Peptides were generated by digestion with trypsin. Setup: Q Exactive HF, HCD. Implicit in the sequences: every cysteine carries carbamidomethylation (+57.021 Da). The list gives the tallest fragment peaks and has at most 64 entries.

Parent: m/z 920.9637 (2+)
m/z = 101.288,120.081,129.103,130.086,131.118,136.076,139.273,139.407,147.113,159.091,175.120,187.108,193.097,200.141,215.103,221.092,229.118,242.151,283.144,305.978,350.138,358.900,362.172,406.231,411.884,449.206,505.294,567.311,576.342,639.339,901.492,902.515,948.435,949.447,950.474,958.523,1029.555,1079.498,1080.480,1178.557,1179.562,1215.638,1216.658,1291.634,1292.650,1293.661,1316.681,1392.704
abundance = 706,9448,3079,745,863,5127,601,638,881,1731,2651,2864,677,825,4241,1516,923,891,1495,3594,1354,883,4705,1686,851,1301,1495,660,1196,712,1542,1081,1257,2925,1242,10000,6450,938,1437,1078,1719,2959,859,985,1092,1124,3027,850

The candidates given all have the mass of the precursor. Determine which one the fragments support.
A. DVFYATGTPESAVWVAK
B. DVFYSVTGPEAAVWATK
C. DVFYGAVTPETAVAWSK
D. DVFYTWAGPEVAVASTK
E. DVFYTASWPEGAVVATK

D - DVFYTWAGPEVAVASTK. Matched b and y ions by option: 4 for A, 5 for B, 6 for C, 11 for D and 5 for E.

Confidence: 99%
Peak annotations:
120.081 → Imm-F
129.103 → y1-H2O
130.086 → y1-NH3
136.076 → Imm-Y
147.113 → y1
159.091 → Imm-W
187.108 → a2
215.103 → b2
229.118 → int(EV)
242.151 → int(AVA)
362.172 → b3
406.231 → y4
505.294 → y5
567.311 → int(PEVAVA)
576.342 → y6
901.492 → y9
958.523 → y10
1029.555 → y11
1215.638 → y12
1316.681 → y13